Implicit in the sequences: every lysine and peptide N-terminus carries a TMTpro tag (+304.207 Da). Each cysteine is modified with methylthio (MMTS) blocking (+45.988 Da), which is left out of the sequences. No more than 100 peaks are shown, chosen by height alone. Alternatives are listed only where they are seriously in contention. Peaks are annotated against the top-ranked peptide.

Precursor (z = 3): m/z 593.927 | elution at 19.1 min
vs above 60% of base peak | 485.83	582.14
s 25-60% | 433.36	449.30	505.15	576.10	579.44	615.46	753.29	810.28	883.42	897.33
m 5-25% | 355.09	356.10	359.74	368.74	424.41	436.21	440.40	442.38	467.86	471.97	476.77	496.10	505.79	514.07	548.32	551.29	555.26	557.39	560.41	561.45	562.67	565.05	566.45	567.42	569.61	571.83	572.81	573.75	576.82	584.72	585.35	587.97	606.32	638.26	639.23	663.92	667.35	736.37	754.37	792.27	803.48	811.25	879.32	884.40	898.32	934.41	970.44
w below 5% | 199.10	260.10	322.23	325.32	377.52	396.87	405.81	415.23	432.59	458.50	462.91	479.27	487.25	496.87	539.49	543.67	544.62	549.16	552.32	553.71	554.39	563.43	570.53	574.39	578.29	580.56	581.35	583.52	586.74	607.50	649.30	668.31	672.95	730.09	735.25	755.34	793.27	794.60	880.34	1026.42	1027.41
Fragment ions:
  322.23 y2
  436.21 y3
  442.38 b6^2+
  449.30 y8^2+
  476.77 b7-H2O^2+
  479.27 b2
  485.83 b7^2+
  514.07 y9^2+ or b8^2+
  548.32 b3-H2O or y10-H2O^2+
  551.29 y4
  552.32 y4 isotope
  557.39 y10^2+
  566.45 b3
  571.83 b9^2+
  587.97 precursor-H2O^3+
  615.46 b10^2+
  638.26 y5
  639.23 y5 isotope
  649.30 b4-H2O
  667.35 b4
  668.31 b4 isotope
  735.25 y6-H2O
  736.37 b5-H2O
  753.29 y6
  792.27 y7-H2O
  803.48 b13^2+
  810.28 y7
  811.25 y7 isotope
  883.42 b6
  884.40 b6 isotope
  897.33 y8
  898.32 y8 isotope
  970.44 b7
  1026.42 y9
Match: SSSTSESGDSDNM[Oxidation]R
P(correct): 99%
Mods: oxidation on M13; Chemical formula: C60[13C]7H111N19[15N]2O33S; Calculated mass: 1778.7549 Da; Share of listed intensity explained: 46%; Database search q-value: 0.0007; Protein match: Ankyrin repeat domain-containing protein 17 (ANKRD17, O75179); Location: 1605-1618; Taxon: Homo sapiens; Precursor neutral mass: 1778.759 Da

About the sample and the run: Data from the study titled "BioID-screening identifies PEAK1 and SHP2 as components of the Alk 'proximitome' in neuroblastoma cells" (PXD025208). Organism(s): Homo sapiens. Sample details: strain: neuroblastoma cell line expressing inducible ALK-BirA*; material: cells; extract: streptavidin pull-down of biotinylated proteins. The protease used was trypsin. Spectra were acquired by CID fragmentation; the instrument was Orbitrap Fusion Lumos. Fragment masses are of low resolution, good to about 0.5 m/z.